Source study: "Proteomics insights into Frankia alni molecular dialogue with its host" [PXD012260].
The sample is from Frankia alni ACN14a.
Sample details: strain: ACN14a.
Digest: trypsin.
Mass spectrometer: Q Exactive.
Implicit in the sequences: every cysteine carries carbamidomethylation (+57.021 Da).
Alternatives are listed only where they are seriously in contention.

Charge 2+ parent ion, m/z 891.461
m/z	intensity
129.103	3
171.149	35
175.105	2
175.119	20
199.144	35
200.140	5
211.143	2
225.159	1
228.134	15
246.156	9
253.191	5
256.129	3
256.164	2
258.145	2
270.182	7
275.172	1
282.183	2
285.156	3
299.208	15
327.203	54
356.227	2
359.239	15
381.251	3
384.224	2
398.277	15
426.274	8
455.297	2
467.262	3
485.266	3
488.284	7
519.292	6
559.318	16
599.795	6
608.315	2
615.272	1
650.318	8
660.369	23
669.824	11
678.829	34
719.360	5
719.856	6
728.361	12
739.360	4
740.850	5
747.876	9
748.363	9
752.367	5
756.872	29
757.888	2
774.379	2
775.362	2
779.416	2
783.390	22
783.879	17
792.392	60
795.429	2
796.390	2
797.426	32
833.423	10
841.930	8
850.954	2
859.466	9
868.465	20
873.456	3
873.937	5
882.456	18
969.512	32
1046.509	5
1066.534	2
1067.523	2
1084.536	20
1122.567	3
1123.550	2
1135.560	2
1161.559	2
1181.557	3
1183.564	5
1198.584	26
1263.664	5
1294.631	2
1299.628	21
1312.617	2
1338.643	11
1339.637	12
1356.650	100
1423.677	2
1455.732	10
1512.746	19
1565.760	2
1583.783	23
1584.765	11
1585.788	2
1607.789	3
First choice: VVAGVGTNDTAHTAELAR
Posterior probability: 99%
Modifications: none
Molecular formula: C74H124N24O27
Calculated monoisotopic mass: 1780.9068 Da
Cleavages seen: 17 of 17
From protein: 4-hydroxy-tetrahydrodipicolinate synthase (dapA, Q0RDU6)
Position in protein: 69-86
Species: Frankia alni
Order taken from the database: none
Peak assignments: 1356.650 [y13], 792.392 [y16++], 327.203 [b4], 199.144 [b2], 171.149 [a2], 678.829 [y13++], 969.512 [y9], 797.426 [y7], 756.872 [y15++], 1198.584 [y11], 660.369 [y6], 1583.783 [y16], 783.390 [y16-H2O++], 1299.628 [y12], 175.119 [y1], 868.465 [y8], 1084.536 [y10], 1512.746 [y15], 882.456 [p-H2O++], 783.879 [y16-NH3++], 559.318 [y5], 398.277 [a5], 299.208 [a4], 359.239 [y3], 228.134 [internal VAG], 728.361 [y14++], 1339.637 [y13-NH3], 1338.643 [y13-H2O], 669.824 [y13-H2O++], 833.423 [y17-NH3++], 1455.732 [y14], 246.156 [y2], 748.363 [y15-NH3++], 747.876 [y15-H2O++], 841.930 [y17++], 426.274 [b5], 650.318 [y12++], 488.284 [y4], 270.182 [b3], 599.795 [y11++], 719.856 [y14-NH3++], 719.360 [y14-H2O++], 1122.567 [b12], 1181.557 [y11-NH3], 485.266 [y9++], 285.156 [internal AGVG], 1607.789 [b17], 1423.677 [b15], 258.145 [internal VGT], 1066.534 [y10-H2O], 1565.760 [y16-H2O], 1067.523 [y10-NH3], 779.416 [y7-H2O], 1294.631 [b14], 796.390 [b9-NH3]